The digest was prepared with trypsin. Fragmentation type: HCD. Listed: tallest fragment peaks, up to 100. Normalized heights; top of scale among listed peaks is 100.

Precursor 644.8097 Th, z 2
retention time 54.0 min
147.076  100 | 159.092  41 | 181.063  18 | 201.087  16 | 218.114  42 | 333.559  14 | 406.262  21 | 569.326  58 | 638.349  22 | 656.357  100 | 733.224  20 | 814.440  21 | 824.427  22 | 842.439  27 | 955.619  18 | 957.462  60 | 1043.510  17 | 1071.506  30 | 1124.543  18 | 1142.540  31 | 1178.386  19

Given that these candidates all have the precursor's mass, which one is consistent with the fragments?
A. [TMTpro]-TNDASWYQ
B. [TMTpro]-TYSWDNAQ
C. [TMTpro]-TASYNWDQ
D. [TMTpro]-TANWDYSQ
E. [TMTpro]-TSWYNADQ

Answer: B

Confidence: 99%
Fragment assignments: [(147.076, "y1"), (159.092, "immonium W"), (201.087, "y2-NH3"), (218.114, "y2"), (406.262, "b1"), (569.326, "b2"), (638.349, "b3-H2O"), (656.357, "b3"), (814.440, "a4"), (824.427, "b4-H2O"), (842.439, "b4"), (957.462, "b5"), (1043.510, "a6"), (1071.506, "b6"), (1124.543, "b7-H2O"), (1142.540, "b7")]